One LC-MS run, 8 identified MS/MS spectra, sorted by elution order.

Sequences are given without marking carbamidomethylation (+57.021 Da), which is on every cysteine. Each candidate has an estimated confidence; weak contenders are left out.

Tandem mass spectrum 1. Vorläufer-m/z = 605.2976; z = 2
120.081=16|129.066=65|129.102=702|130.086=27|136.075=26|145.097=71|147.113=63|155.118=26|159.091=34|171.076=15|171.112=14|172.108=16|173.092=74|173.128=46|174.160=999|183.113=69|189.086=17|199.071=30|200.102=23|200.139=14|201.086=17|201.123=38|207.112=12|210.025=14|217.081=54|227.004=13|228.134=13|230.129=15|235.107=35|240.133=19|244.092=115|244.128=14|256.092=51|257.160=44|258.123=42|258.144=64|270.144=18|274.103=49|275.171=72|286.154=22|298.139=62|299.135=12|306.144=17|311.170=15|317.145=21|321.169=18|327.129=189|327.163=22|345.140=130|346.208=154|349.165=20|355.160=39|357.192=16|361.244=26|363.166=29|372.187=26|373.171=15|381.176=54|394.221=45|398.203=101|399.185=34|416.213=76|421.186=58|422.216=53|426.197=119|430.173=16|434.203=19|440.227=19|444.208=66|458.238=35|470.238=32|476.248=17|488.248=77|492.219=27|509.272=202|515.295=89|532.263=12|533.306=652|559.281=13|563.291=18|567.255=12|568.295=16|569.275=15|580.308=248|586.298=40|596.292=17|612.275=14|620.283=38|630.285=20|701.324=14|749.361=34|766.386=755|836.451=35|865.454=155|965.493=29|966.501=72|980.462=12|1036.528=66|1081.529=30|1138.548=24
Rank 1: AGDTVWAYAQK
Certainty: 99%
Peak assignments: b2+ 129.066; y1-H2O+ 129.102; y1-NH3+ 130.086; immonium Y 136.075; y1+ 147.113; immonium W 159.091; b3+ 244.092; int GDT-H2O 256.092; y2-H2O+ 257.160; y2-NH3+ 258.144; int GDT 274.103; y2+ 275.171; int AYA 306.144; a4+ 317.145; b4-H2O+ 327.129; b4+ 345.140; y3+ 346.208; int VWA 357.192; int YAQ 363.166; int GDTV 373.171; a5+ 416.213; int WAY 421.186; b5-H2O+ 426.197; int AYAQ 434.203; b5+ 444.208; int TVWA 458.238; int WAYA 492.219; y4+ 509.272; y9-H2O++ 532.263; y5+ 580.308; precursor-H2O++ 596.292; b6-H2O+ 612.275; b6+ 630.285; b7+ 701.324; y6-NH3+ 749.361; y6+ 766.386; y7+ 865.454; y8+ 966.501; y9+ 1081.529; y10+ 1138.548

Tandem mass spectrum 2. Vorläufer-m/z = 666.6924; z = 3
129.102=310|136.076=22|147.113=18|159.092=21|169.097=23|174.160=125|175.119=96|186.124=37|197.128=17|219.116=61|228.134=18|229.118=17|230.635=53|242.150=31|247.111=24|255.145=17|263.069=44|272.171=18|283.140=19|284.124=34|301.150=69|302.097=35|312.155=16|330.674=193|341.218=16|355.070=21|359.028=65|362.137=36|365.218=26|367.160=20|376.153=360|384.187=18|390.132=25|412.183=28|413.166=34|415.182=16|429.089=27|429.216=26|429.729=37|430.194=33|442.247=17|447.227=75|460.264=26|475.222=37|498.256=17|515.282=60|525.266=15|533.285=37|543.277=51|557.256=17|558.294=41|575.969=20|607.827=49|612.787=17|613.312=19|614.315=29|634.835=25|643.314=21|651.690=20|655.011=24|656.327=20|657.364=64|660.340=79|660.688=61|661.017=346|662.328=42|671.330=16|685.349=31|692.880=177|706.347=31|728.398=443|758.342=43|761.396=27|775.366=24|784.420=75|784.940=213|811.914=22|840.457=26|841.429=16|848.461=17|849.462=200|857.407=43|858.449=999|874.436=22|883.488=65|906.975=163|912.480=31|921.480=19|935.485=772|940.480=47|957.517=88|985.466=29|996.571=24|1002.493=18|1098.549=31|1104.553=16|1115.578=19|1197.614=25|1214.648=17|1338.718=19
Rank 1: KGDEIAAVVLQVDAERER
Certainty: 99%
Peak assignments: b2-NH3+ 169.097; y1+ 175.119; b2+ 186.124; int QV 228.134; y3++ 230.635; int LQ 242.150; b3-H2O+ 283.140; b3-NH3+ 284.124; b3+ 301.150; int GDE 302.097; y5++ 330.674; int VLQ 341.218; b4-H2O+ 412.183; b4-NH3+ 413.166; int GDEI 415.182; b4+ 430.194; b9++ 442.247; y3+ 460.264; a5+ 515.282; b5-H2O+ 525.266; b5+ 543.277; y9++ 558.294; y10++ 607.827; b6+ 614.315; y5-NH3+ 643.314; y11++ 657.364; y5+ 660.340; precursor-H2O+++ 660.688; precursor-NH3+++ 661.017; b7+ 685.349; y12++ 692.880; y13++ 728.398; y6-NH3+ 758.342; b15-NH3++ 761.396; y6+ 775.366; b8+ 784.420; y14++ 784.940; y15-H2O++ 840.457; y15++ 849.462; y7-NH3+ 857.407; y7+ 874.436; b9+ 883.488; y16++ 906.975; b17++ 912.480; y17++ 935.485; y8-NH3+ 985.466; b10+ 996.571; y8+ 1002.493; y9-NH3+ 1098.549; y9+ 1115.578; y10-NH3+ 1197.614; y10+ 1214.648; b13+ 1338.718

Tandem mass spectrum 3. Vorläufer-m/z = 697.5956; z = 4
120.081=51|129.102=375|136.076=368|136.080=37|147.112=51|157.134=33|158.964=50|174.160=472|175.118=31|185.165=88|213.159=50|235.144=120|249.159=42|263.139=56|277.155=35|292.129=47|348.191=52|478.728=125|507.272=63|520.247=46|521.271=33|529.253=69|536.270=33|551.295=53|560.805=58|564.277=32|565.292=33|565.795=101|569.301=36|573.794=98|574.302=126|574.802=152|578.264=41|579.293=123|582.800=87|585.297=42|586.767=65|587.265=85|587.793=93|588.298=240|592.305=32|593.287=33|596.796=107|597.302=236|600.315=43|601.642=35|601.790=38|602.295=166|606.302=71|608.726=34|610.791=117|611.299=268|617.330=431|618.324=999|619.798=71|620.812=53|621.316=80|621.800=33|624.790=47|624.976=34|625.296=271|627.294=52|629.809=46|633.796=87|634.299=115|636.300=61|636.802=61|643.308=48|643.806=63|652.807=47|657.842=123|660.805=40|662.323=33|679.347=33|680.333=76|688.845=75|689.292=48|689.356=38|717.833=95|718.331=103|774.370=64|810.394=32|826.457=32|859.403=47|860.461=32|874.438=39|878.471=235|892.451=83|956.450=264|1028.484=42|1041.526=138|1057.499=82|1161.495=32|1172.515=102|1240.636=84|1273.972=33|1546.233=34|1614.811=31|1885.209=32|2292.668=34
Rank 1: IVGIHTEGAYQAIYVDTPGLHM[+15.9949]EEK
Certainty: 99%
Peak assignments: y1-H2O+ 129.102; immonium Y 136.076; y1+ 147.112; a2+ 185.165; b2+ 213.159; int GAY 292.129; int AIY 348.191; y8++ 478.728; y9-H2O++ 520.247; b10++ 521.271; y9++ 529.253; b11++ 585.297; y10++ 586.767; y10++ M+1 587.265; b12++ 620.812; b12++ M+1 621.316; y5-CH4SO+ 625.296; y11-H2O++ 627.294; y11++ 636.300; y11++ M+1 636.802; y5+ 689.292; y12++ 717.833; y12++ M+1 718.331; y13++ 774.370; y7+ 859.403; b9-H2O+ 860.461; b9+ 878.471; y8-CH4SO+ 892.451; y8+ 956.450; b10+ 1041.526; y9+ 1057.499; y10+ 1172.515; b12+ 1240.636

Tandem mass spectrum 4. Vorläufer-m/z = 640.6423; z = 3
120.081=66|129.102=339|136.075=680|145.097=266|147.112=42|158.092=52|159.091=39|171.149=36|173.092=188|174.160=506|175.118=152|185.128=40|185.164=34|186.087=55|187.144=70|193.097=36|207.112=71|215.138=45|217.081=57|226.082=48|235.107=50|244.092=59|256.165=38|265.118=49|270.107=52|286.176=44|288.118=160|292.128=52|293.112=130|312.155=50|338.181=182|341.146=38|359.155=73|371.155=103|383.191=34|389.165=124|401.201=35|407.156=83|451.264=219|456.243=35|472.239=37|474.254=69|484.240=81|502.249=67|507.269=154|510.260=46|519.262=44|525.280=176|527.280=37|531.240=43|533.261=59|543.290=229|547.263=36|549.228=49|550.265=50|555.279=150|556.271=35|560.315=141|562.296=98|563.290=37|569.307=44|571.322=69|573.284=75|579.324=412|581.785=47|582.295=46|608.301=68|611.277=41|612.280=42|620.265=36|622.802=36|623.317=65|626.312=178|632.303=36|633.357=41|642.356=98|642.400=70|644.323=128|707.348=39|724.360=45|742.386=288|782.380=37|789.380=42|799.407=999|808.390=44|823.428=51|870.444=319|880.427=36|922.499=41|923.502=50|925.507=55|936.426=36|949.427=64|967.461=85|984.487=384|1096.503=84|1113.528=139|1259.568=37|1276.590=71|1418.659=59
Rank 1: TADTIAAYENAGYQLYR
Certainty: 99%
Peak assignments: immonium Y 136.075; a2+ 145.097; y1-NH3+ 158.092; b2+ 173.092; y1+ 175.118; int IA 185.128; int NA 186.087; int TI-CO 187.144; int AY-CO 207.112; int TI 215.138; int DT 217.081; int EN-H2O 226.082; int AY 235.107; int EN 244.092; int IAA 256.165; int YE-CO 265.118; b3-H2O+ 270.107; int TIA 286.176; b3+ 288.118; int YQ 292.128; int YE 293.112; y2+ 338.181; b4-H2O+ 371.155; b4+ 389.165; int ADTI 401.201; int YEN 407.156; y3+ 451.264; a5+ 474.254; b5-H2O+ 484.240; b5+ 502.249; b6-H2O+ 555.279; y4-NH3+ 562.296; b6+ 573.284; y4+ 579.324; b7-H2O+ 626.312; b7+ 644.323; y5+ 742.386; y6-NH3+ 782.380; b8-H2O+ 789.380; y6+ 799.407; y14-NH3++ 808.390; y7+ 870.444; b9+ 936.426; y8-NH3+ 967.461; y8+ 984.487; y9-NH3+ 1096.503; y9+ 1113.528; y10-NH3+ 1259.568; y10+ 1276.590; y12+ 1418.659

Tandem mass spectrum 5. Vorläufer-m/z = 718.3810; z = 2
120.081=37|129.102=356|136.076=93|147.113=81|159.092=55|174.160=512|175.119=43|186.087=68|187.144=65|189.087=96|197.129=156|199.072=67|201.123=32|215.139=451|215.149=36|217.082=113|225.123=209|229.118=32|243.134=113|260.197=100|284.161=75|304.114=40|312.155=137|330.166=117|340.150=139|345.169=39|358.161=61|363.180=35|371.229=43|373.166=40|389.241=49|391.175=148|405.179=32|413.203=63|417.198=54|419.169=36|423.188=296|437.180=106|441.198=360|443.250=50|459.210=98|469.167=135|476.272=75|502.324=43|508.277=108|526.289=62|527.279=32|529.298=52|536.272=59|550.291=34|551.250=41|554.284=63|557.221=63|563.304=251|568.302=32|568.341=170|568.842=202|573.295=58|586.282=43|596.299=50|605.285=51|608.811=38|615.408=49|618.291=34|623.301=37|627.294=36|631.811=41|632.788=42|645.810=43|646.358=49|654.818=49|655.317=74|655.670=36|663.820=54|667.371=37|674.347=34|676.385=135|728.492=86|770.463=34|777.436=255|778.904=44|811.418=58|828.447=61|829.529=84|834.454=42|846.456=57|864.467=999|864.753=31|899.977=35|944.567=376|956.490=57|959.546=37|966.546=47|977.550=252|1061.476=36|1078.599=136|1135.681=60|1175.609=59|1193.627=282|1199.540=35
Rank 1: ELDTLSTLSSELK
Certainty: 99%
Peak assignments: y1-H2O+ 129.102; y1+ 147.113; int ST 189.087; int DT-H2O 199.072; int LS 201.123; a2+ 215.139; int DT 217.082; b2-H2O+ 225.123; int LD 229.118; b2+ 243.134; y2+ 260.197; int SSE 304.114; a3+ 330.166; b3-H2O+ 340.150; b3+ 358.161; y3-H2O+ 371.229; y3+ 389.241; int DTLS 417.198; b4-H2O+ 441.198; int LDTL 443.250; b4+ 459.210; y4+ 476.272; b5-H2O+ 554.284; y5+ 563.304; y6+ 676.385; y7+ 777.436; y8-H2O+ 846.456; y8+ 864.467; y9-H2O+ 959.546; y9+ 977.550; y10+ 1078.599; y11-H2O+ 1175.609; y11+ 1193.627

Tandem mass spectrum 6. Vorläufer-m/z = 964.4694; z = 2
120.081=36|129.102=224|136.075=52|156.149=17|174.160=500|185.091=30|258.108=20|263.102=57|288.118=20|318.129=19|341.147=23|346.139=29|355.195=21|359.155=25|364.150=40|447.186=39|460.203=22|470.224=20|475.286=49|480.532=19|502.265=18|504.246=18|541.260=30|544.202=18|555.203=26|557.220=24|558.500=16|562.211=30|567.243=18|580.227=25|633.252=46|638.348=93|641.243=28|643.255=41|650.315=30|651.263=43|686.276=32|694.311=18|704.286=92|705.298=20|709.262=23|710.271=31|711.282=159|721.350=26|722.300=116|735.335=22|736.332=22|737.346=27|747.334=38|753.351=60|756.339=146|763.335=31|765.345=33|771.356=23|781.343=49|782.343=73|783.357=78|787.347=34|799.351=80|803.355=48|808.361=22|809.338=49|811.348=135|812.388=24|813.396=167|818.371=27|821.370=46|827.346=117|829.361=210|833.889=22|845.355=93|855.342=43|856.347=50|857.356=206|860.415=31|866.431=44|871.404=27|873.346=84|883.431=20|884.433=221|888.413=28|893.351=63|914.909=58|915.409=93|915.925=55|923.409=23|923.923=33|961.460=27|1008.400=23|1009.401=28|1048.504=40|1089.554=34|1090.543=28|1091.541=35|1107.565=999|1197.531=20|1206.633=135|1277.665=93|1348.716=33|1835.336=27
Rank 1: DFTTDAAVPSAVDYNLTK
Certainty: 90%
Peak assignments: immonium F 120.081; y1-H2O+ 129.102; immonium Y 136.075; int DAA 258.108; b2+ 263.102; int TDA 288.118; int TTD 318.129; b3-H2O+ 346.139; int AVPS 355.195; int TDAA 359.155; b3+ 364.150; b4-H2O+ 447.186; int PSAVD 470.224; y4+ 475.286; b5-H2O+ 562.211; b5+ 580.227; b6-H2O+ 633.252; y5+ 638.348; b6+ 651.263; b7-H2O+ 704.286; b7+ 722.300; b8-H2O+ 803.355; b8+ 821.370; y10-H2O+ 1089.554; y10-NH3+ 1090.543; y10-NH3+ M+1 1091.541; y10+ 1107.565; y11+ 1206.633; y12+ 1277.665; y13+ 1348.716

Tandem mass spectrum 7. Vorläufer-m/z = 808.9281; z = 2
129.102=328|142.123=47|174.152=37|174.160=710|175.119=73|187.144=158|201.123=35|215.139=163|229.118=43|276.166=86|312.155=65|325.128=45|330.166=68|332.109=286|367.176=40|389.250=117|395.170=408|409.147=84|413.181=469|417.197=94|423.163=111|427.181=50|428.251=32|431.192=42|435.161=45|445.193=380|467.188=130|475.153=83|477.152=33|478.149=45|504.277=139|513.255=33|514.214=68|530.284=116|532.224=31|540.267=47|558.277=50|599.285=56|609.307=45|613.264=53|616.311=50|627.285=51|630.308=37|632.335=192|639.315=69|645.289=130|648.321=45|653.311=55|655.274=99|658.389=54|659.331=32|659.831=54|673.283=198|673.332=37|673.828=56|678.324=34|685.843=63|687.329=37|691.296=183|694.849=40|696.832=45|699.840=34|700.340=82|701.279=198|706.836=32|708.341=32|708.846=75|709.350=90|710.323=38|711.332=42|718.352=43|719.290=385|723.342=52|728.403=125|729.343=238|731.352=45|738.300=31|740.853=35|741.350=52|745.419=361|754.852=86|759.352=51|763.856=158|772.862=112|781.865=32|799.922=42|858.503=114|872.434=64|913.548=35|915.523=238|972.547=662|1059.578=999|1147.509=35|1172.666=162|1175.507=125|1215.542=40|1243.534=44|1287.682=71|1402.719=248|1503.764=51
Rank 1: ITDDLSGGILQDITR
Certainty: 99%
Peak assignments: y1+ 175.119; a2+ 187.144; int LS 201.123; b2+ 215.139; int DL 229.118; y2+ 276.166; b3-H2O+ 312.155; b3+ 330.166; int TDD 332.109; y3+ 389.250; a4+ 417.197; b4-H2O+ 427.181; b4+ 445.193; y4+ 504.277; a5+ 530.284; b5-H2O+ 540.267; b5+ 558.277; y5+ 632.335; a8+ 731.352; y6+ 745.419; b8+ 759.352; precursor-H2O++ 799.922; y7+ 858.503; b9+ 872.434; y8+ 915.523; y9+ 972.547; y10+ 1059.578; y11+ 1172.666; y12+ 1287.682; y13+ 1402.719; y14+ 1503.764

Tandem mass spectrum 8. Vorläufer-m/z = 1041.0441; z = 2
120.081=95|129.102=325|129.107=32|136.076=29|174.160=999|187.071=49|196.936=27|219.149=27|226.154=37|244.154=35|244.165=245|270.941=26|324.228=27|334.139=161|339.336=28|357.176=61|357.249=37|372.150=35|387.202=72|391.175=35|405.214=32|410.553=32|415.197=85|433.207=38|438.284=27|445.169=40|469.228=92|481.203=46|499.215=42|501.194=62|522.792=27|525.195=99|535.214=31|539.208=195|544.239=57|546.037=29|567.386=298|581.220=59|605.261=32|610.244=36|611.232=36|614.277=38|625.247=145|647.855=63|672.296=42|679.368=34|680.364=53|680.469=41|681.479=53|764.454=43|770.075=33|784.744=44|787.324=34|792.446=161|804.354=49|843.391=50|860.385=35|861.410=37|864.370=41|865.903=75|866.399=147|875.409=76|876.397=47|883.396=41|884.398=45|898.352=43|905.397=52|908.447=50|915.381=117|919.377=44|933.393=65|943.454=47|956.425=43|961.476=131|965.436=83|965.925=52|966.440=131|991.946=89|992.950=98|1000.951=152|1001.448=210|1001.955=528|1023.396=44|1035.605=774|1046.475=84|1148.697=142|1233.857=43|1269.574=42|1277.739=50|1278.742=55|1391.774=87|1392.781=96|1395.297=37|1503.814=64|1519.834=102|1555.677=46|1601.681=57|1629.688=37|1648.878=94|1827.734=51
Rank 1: EGFVEQNEIPEELPLLPK
Certainty: 99%
Peak assignments: immonium F 120.081; y1-H2O+ 129.102; b2+ 187.071; y2-H2O+ 226.154; y2+ 244.165; int LPL 324.228; b3+ 334.139; int VEQ 357.176; y3+ 357.249; int EQN 372.150; a4+ 405.214; b4-H2O+ 415.197; b4+ 433.207; int EIPE 469.228; int EQNE 501.194; b5-H2O+ 544.239; y5+ 567.386; b6-H2O+ 672.296; int PEELPL 679.368; y6+ 680.469; b7-NH3+ 787.324; b7+ 804.354; a8+ 905.397; b8-H2O+ 915.381; b8+ 933.393; y9+ 1035.605; b9+ 1046.475; y10+ 1148.697; y11+ 1277.739; y11+ M+1 1278.742; y12+ 1391.774; y12+ M+1 1392.781; y13+ 1519.834; y14+ 1648.878

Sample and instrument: The proteins underwent trypsin digestion. Which instrument? Q Exactive HF.